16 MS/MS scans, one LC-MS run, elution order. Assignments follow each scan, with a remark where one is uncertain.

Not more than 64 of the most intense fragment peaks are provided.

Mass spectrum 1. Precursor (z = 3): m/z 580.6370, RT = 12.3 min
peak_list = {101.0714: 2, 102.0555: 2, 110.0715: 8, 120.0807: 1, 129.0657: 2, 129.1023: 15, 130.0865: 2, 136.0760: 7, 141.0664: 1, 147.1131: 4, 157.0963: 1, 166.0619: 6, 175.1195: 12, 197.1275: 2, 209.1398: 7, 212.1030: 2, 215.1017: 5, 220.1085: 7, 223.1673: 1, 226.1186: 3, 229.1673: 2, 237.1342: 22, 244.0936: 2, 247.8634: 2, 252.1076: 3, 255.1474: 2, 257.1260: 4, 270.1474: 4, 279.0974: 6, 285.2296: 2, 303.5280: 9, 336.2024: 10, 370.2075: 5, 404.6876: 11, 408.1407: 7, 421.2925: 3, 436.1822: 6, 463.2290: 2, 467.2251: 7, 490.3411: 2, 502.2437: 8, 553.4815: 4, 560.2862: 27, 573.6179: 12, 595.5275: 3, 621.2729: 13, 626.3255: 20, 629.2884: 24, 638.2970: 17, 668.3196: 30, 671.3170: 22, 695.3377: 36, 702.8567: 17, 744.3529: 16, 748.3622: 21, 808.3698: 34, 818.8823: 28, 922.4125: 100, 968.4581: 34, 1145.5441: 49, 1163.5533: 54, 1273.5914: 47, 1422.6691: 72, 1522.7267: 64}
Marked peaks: [(175.1195, "y1 +R"), (671.3170, "y6"), (808.3698, "y7 +H"), (404.6876, "y7++"), (922.4125, "y8 +N"), (1163.5533, "y10 +QI"), (702.8567, "y12++ +IQ"), (237.1342, "b2 +VH"), (336.2024, "b3 +V"), (1145.5441, "y10-H2O"), (1273.5914, "y11-H2O"), (668.3196, "b12-NH3++"), (209.1398, "a2"), (252.1076, "internal NH"), (257.1260, "internal QQ"), (370.2075, "internal IQQ"), (101.0714, "immonium Q"), (102.0555, "immonium E"), (110.0715, "immonium H")]
Candidates: {"VHVIQQINHD(-18.01)GEVNR": 0.70, "VHVIQQINHDGE(-18.01)VNR": 0.15}
Same sequence; the site is what is uncertain.

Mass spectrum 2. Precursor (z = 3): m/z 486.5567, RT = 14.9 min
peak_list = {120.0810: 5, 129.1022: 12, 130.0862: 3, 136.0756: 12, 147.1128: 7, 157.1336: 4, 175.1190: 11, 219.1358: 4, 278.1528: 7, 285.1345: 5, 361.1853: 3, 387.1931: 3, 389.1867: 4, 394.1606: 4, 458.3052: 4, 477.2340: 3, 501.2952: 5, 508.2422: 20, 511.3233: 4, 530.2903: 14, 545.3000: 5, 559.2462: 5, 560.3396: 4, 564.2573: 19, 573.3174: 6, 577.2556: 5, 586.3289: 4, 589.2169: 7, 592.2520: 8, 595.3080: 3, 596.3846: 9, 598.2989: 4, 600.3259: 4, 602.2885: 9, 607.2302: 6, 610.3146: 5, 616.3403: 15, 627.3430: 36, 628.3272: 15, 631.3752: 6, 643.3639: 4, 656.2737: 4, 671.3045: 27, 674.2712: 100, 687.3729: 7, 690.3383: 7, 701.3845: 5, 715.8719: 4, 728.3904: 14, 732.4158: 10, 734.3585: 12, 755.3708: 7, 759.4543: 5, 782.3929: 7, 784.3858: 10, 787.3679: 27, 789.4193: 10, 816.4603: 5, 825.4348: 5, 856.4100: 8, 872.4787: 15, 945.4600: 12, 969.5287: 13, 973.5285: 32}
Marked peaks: [(147.1128, "y1 +K"), (278.1528, "y2 +M"), (508.2422, "y4 +TE"), (671.3045, "y5 +Y"), (784.3858, "y6 +L"), (387.1931, "b3 +TRE"), (559.2462, "b5 +GN(+0.98)"), (674.2712, "b6 +D"), (787.3679, "b7 +L"), (656.2737, "b11++"), (129.1022, "y1-H2O"), (130.0862, "y1-NH3"), (389.1867, "y3-H2O"), (592.2520, "y10-NH3++"), (394.1606, "internal YTE"), (136.0756, "immonium Y")]
Candidates: {"TREGN(+0.98)DLYTEMK": 0.95}
Mass error: -1.5 ppm
Intensity explained: 39%
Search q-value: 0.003

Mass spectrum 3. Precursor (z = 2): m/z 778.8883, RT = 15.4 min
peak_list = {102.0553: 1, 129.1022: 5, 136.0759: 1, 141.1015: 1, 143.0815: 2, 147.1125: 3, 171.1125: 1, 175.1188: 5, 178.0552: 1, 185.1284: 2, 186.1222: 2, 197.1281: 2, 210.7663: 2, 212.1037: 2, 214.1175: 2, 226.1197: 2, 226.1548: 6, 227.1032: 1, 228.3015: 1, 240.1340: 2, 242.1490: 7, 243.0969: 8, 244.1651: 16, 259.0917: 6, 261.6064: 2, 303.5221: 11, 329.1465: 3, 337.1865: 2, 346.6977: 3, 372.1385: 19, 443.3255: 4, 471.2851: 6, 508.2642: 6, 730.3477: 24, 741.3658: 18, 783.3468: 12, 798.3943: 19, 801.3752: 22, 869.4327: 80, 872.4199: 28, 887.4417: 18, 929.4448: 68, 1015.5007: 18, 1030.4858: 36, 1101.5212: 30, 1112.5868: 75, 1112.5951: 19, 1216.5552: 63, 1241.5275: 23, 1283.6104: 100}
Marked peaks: [(175.1188, "y1 +R"), (730.3477, "y8"), (801.3752, "y9 +A"), (872.4199, "y10 +A"), (929.4448, "y11 +G"), (1030.4858, "y12 +T"), (1101.5212, "y13 +A"), (1216.5552, "y14 +D"), (143.0815, "b2 +AA"), (242.1490, "b3 +V"), (214.1175, "internal AAA")]
Candidates: {"AAVVDATGAASSAAAD(-18.01)AR": 0.55, "AAVVDATGAASS(-18.01)AAADAR": 0.15, "AAVVDATGAAS(-18.01)SAAADAR": 0.15}
Same sequence; the site is what is uncertain.

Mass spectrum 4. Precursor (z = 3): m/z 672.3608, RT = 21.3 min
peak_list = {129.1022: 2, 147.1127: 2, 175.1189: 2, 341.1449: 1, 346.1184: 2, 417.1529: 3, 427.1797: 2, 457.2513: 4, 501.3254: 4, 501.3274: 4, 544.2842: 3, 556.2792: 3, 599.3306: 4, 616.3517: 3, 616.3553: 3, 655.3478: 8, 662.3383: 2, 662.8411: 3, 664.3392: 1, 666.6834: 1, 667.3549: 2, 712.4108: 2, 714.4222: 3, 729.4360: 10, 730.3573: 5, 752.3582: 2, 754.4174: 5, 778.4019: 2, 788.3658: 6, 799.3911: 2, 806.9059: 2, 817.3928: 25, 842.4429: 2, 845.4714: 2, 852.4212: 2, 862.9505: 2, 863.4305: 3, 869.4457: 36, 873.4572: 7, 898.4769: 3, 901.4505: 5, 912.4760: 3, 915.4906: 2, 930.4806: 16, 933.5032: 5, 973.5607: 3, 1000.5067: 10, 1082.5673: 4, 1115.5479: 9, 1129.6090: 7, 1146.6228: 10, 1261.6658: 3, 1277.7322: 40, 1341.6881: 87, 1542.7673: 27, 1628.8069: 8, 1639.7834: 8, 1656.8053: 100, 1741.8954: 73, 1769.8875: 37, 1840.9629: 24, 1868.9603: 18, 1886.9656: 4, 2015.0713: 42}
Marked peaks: [(147.1127, "y1 +K"), (933.5032, "y8"), (1146.6228, "y10 +GR"), (556.2792, "b5"), (655.3478, "b6 +V"), (754.4174, "b7 +V"), (869.4457, "b8 +N(+0.98)"), (1082.5673, "b10 +GR"), (1542.7673, "b14"), (1656.8053, "b15 +N"), (1769.8875, "b16 +L"), (1868.9603, "b17 +V"), (129.1022, "y1-H2O"), (915.4906, "y8-H2O"), (1129.6090, "y10-NH3"), (1840.9629, "y17-H2O"), (852.4212, "b8-NH3"), (1639.7834, "b15-NH3"), (1628.8069, "a15"), (1741.8954, "a16"), (666.6834, "precursor-NH3+++"), (2015.0713, "precursor")]
Candidates: {"RAQEAVVN(+0.98)GRPFSENLVK": 0.99}
Mass error: +0.5 ppm
Intensity explained: 58%
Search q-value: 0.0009

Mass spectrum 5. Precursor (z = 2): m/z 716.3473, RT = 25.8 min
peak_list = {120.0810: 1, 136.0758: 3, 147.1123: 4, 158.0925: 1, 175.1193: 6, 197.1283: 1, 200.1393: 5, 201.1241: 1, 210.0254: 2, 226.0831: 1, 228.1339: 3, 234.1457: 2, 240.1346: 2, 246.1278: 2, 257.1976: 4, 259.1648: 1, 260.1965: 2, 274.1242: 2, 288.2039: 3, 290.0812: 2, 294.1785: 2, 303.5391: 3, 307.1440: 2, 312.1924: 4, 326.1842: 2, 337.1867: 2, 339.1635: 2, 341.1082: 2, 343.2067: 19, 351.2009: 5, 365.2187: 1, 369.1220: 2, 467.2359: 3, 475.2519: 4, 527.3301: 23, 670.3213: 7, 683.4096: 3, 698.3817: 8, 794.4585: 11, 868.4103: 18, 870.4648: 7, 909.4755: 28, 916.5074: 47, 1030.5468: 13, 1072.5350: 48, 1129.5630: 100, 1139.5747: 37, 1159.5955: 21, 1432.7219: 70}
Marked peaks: [(175.1193, "y1 +R"), (343.2067, "y3 +PA"), (527.3301, "y5 +AL"), (794.4585, "y8 +N(-17.03)AV"), (909.4755, "y9 +D"), (1072.5350, "y10 +Y"), (1129.5630, "y11 +G"), (158.0925, "y1-NH3"), (326.1842, "y3-NH3"), (339.1635, "internal N(-17.03)AVA"), (136.0758, "immonium Y")]
Candidates: {"GGSTGYDN(-17.03)AVALPAR": 0.70}

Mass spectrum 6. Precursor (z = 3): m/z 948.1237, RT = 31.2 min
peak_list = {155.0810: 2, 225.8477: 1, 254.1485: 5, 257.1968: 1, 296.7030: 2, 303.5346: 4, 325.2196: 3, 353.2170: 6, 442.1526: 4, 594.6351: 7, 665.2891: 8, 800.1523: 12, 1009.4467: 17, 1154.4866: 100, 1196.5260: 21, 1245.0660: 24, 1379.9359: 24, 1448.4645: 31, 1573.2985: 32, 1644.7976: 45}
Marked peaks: [(1154.4866, "y10"), (1245.0660, "y24++"), (254.1485, "b3 +VPG"), (353.2170, "b4 +V"), (325.2196, "a4"), (155.0810, "internal PG")]
Candidates: {"VPGVVATTVGYTGGADKNPNYDSVC(+57.02)SGR picked at isotope +1": 0.60}

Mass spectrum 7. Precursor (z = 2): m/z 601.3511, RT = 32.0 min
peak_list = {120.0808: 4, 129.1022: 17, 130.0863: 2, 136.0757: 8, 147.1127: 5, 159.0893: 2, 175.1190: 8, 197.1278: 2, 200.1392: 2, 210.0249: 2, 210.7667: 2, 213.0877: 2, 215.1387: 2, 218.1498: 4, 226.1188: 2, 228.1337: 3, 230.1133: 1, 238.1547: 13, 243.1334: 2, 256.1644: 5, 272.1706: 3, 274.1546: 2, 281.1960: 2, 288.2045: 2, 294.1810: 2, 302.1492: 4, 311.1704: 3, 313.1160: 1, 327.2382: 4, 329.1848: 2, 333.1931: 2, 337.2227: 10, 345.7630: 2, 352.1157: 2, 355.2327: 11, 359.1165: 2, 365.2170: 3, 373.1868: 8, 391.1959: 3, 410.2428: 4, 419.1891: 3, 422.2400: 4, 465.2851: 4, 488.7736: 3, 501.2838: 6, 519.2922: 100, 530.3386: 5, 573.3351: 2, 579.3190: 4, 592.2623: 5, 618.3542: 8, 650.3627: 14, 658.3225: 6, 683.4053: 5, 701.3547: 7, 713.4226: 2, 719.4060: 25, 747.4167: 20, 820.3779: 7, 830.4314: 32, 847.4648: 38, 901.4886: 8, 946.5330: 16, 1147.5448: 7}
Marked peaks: [(147.1127, "y1 +K"), (218.1498, "y2 +A"), (365.2170, "y3 +F"), (422.2400, "y4 +G"), (519.2922, "y5 +P"), (618.3542, "y6 +V"), (719.4060, "y7 +T"), (847.4648, "y8 +Q"), (946.5330, "y9 +V"), (256.1644, "b2 +(+27.99)-VK"), (355.2327, "b3 +V"), (683.4053, "b6 +QTV"), (129.1022, "y1-H2O"), (130.0863, "y1-NH3"), (200.1392, "y2-H2O"), (830.4314, "y8-NH3"), (238.1547, "b2-H2O"), (337.2227, "b3-H2O"), (465.2851, "b4-H2O"), (410.2428, "b8-H2O++"), (327.2382, "a3"), (197.1278, "internal VP"), (228.1337, "internal VQ"), (230.1133, "internal QT"), (302.1492, "internal PGF"), (373.1868, "internal PGFA"), (120.0808, "immonium F")]
Candidates: {"(+27.99)-VKVQTVPGFAK": 0.85}
Mass error: +0.8 ppm
Intensity explained: 68%
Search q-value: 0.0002

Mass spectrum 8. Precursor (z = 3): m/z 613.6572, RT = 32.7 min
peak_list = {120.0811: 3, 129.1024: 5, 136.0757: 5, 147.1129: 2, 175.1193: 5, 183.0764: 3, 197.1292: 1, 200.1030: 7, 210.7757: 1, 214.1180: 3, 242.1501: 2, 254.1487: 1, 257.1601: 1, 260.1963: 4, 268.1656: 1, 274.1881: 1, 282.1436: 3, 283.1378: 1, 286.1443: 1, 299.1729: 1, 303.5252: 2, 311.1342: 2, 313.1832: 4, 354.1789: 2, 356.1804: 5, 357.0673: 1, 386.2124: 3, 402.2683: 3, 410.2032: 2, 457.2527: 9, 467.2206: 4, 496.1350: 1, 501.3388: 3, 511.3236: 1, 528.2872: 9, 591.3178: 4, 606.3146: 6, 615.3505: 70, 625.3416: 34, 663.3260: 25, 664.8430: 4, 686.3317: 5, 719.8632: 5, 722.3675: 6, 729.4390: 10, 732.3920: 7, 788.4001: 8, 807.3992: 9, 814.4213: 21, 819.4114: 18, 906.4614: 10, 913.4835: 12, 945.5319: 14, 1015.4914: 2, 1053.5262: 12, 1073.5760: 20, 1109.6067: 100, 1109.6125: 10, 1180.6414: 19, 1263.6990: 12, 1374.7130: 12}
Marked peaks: [(175.1193, "y1 +R"), (274.1881, "y2 +V"), (686.3317, "y5 +D(-18.01)EW"), (814.4213, "y6 +K"), (913.4835, "y7 +V"), (457.2527, "y7++"), (1109.6125, "y9 +PV"), (1180.6414, "y10 +A"), (200.1030, "b2 +AQ"), (313.1832, "b3 +L"), (257.1601, "y2-NH3"), (719.8632, "y12-NH3++"), (183.0764, "b2-NH3")]
Candidates: {"AQLAQM(+15.99)APVVKD(-18.01)EWVR": 0.75, "AQLAQM(+15.99)APVVKDE(-18.01)WVR": 0.15}
Same sequence; the site is what is uncertain.

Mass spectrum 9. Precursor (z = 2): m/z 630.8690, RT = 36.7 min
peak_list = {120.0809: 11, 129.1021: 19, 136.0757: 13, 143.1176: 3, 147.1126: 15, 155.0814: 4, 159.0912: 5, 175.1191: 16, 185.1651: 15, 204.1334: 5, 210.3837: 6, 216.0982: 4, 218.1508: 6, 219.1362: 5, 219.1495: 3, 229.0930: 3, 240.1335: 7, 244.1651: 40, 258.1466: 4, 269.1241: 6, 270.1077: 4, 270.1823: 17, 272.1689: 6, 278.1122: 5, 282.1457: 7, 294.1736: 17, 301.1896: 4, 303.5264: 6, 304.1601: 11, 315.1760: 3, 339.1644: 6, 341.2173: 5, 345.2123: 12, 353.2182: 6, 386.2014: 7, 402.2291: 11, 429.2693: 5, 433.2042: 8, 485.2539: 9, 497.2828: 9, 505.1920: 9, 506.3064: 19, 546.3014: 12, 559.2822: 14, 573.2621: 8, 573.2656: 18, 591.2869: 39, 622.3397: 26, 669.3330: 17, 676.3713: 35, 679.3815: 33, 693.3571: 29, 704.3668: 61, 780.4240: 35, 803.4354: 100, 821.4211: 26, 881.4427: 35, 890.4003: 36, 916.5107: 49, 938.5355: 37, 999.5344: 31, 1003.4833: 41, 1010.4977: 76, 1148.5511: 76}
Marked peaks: [(147.1126, "y1 +K"), (244.1651, "y2 +P"), (345.2123, "y3 +T"), (591.2869, "b6"), (704.3668, "b7 +I"), (803.4354, "b8 +V"), (402.2291, "b8++"), (916.5107, "b9 +I"), (129.1021, "y1-H2O"), (282.1457, "b3-H2O"), (339.1644, "b4-H2O"), (676.3713, "a7")]
Candidates: {"(+27.99)-GITGPHIVITPK": 0.85}
Mass error: -0.3 ppm
Intensity explained: 32%
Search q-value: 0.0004

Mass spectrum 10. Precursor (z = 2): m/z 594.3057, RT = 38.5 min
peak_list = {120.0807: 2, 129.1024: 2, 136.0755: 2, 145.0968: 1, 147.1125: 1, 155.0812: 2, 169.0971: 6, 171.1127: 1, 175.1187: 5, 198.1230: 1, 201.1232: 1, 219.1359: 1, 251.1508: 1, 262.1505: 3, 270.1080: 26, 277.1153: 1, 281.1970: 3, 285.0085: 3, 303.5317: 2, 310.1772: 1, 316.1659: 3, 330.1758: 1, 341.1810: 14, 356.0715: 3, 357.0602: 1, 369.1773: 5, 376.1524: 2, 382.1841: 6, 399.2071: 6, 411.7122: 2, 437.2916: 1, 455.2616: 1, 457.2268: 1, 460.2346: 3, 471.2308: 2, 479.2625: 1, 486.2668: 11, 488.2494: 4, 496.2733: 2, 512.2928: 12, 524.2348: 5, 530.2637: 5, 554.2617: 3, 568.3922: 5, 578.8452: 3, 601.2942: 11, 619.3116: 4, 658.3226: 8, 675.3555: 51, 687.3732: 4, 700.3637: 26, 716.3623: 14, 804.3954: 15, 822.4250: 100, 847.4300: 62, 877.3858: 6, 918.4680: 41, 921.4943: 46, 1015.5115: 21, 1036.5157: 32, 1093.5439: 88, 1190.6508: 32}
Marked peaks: [(175.1187, "y1 +R"), (486.2668, "y4 +LD(-18.01)T"), (601.2942, "y5 +D"), (700.3637, "y6 +V"), (847.4300, "y7 +F"), (918.4680, "y8 +A"), (1015.5115, "y9 +P"), (341.1810, "b4"), (488.2494, "b5 +F"), (155.0812, "b2-H2O"), (145.0968, "a2"), (316.1659, "internal PAF"), (530.2637, "internal PAFVD"), (120.0807, "immonium F")]
Candidates: {"TAPAFVDLD(-18.01)TR": 0.70, "TAPAFVDLDT(-18.01)R": 0.15}
Same sequence; the site is what is uncertain.

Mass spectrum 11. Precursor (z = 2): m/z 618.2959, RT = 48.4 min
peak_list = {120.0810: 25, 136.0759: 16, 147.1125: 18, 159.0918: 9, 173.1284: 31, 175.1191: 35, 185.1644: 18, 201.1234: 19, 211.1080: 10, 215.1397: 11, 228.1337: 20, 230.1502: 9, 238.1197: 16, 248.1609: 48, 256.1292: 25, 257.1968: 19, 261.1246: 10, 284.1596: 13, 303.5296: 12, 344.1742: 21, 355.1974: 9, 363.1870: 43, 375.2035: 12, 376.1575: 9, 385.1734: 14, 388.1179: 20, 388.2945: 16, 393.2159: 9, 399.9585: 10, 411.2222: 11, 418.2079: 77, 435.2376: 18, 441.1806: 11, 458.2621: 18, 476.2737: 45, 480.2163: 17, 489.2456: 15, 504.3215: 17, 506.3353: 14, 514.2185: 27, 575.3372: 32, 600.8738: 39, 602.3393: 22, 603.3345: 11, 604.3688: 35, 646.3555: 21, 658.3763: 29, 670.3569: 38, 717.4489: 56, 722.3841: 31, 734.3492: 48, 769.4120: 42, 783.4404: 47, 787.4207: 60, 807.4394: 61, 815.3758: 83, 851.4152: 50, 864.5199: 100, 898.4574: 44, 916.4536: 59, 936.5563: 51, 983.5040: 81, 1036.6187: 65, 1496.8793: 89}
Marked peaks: [(147.1125, "y1 +K"), (248.1609, "y2 +T"), (363.1870, "y3 +D"), (476.2737, "y4 +L"), (575.3372, "y5 +V"), (722.3841, "y6 +M(+15.99)"), (851.4152, "y7 +E"), (256.1292, "b2 +(+27.99)-NL"), (385.1734, "b3 +E"), (514.2185, "b4 +E"), (230.1502, "y2-H2O"), (458.2621, "y4-H2O"), (658.3763, "y6-CH4SO"), (787.4207, "y7-CH4SO"), (238.1197, "b2-H2O"), (228.1337, "a2")]
Candidates: {"(+27.99)-NLEEM(+15.99)VLDTK": 0.85}
Mass error: +1.7 ppm
Intensity explained: 24%
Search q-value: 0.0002

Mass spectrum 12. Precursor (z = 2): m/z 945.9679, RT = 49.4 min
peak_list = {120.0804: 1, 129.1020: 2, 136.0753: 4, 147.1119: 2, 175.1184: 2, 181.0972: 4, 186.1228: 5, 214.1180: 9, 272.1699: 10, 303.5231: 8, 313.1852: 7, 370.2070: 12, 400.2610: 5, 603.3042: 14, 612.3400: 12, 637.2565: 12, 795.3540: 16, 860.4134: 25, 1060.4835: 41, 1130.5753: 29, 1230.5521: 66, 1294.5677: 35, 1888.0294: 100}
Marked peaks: [(147.1119, "y1 +K"), (603.3042, "y6"), (860.4134, "y9 +GAE"), (1060.4835, "y11 +AE"), (1294.5677, "y13 +SM(+15.99)"), (214.1180, "b2 +NV"), (313.1852, "b3 +V"), (370.2070, "b4 +G"), (129.1020, "y1-H2O"), (1230.5521, "y13-CH4SO"), (186.1228, "a2")]
Candidates: {"NVVGLISM(+15.99)AEGAEAGQEAK picked at isotope +1": 0.90}
Intensity explained: 52%
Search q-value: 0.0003

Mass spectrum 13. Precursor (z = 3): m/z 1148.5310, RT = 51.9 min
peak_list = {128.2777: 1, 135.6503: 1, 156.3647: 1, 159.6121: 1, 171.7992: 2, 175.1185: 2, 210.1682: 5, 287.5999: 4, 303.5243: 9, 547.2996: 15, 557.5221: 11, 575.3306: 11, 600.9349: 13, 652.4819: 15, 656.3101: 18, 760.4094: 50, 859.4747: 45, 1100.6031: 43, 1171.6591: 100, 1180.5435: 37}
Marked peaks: [(175.1185, "y1 +R"), (547.2996, "y4 +SWV"), (760.4094, "y6 +NV"), (859.4747, "y7 +V"), (1100.6031, "y9 +QL"), (1171.6591, "y10 +A"), (656.3101, "b8")]
Candidates: {"GGADGAARPEGGEAEGEGDEEAGTTAQLVNVSWVR picked at isotope +1": 0.60}

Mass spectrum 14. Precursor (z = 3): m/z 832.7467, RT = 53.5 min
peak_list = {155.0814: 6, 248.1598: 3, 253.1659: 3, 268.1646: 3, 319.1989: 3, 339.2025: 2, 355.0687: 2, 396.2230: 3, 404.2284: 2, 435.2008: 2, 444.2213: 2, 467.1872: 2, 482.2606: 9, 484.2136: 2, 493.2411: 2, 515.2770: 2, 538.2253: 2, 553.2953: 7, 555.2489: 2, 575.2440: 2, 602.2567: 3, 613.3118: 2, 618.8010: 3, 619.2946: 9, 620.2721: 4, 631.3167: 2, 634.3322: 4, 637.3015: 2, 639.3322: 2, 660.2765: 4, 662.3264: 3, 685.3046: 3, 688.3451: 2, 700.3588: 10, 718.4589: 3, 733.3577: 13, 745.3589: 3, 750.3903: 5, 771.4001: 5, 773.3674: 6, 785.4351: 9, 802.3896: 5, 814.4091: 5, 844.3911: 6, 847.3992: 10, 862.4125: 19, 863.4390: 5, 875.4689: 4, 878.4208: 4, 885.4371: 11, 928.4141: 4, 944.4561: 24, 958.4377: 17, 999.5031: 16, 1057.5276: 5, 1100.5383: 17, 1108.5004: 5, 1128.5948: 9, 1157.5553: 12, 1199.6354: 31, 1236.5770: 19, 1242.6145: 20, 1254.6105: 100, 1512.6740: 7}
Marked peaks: [(248.1598, "y2 +TK"), (319.1989, "y3 +A"), (482.2606, "y4 +Y"), (553.2953, "y5 +A"), (700.3588, "y6 +F"), (771.4001, "y7 +A"), (885.4371, "y8 +N"), (1100.5383, "y10 +TN"), (1157.5553, "y11 +G"), (1254.6105, "y12 +P"), (155.0814, "b2 +GP"), (268.1646, "b3 +L"), (396.2230, "b4 +Q"), (944.4561, "b9"), (1057.5276, "b10 +L"), (1242.6145, "b12 +AN"), (618.8010, "y12-H2O++"), (619.2946, "y12-NH3++"), (493.2411, "b5-NH3"), (339.2025, "internal PLQ"), (435.2008, "internal LSD(-18.01)H"), (484.2136, "internal PGTNN"), (555.2489, "internal PGTNNA")]
Candidates: {"GPLQNLSD(-18.01)HLANPGTNNAFAYATK": 0.65, "GPLQNLS(-18.01)DHLANPGTNNAFAYATK": 0.20}
Same sequence; the site is what is uncertain.

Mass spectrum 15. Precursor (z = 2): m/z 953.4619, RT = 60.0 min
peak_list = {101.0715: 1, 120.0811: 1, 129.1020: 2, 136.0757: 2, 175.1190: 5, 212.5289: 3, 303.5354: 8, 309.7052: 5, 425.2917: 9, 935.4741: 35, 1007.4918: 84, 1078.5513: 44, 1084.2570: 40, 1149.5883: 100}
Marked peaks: [(175.1190, "y1 +R"), (1007.4918, "y8"), (1078.5513, "y9 +A"), (1149.5883, "y10 +A"), (101.0715, "a2"), (136.0757, "immonium Y")]
Candidates: {"AGVDDGGALAAPDYLALC(+57.02)R picked at isotope +1": 0.60}

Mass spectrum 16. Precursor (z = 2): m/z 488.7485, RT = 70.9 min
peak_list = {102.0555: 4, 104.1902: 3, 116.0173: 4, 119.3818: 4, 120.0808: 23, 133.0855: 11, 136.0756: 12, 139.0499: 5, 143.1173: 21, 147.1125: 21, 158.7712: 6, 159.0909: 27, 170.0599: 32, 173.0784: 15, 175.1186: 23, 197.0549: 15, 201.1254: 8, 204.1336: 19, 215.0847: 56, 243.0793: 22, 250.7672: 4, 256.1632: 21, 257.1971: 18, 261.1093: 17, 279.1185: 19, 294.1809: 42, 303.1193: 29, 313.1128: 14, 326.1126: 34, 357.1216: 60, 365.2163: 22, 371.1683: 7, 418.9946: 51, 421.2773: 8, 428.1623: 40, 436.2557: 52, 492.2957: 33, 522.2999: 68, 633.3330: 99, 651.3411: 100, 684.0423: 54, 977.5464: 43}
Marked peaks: [(147.1125, "y1 +K"), (294.1809, "y2 +F"), (365.2163, "y3 +A"), (436.2557, "y4 +A"), (243.0793, "b2 +C(+39.99)V"), (357.1216, "b3 +N"), (428.1623, "b4 +A"), (116.0173, "a1"), (215.0847, "a2"), (256.1632, "internal ALA"), (120.0808, "immonium F")]
Candidates: {"C(+39.99)VNALAAFK": 0.75}

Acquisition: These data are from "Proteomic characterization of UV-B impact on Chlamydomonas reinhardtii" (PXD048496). Derived from Chlamydomonas reinhardtii. Sample details: material: cells, membrane-enriched pellet; treatment: control (UV-B blocked); time: 16 h; medium: High Salt Medium. Proteins were cut into peptides with trypsin. The measurements were made on Q Exactive HF.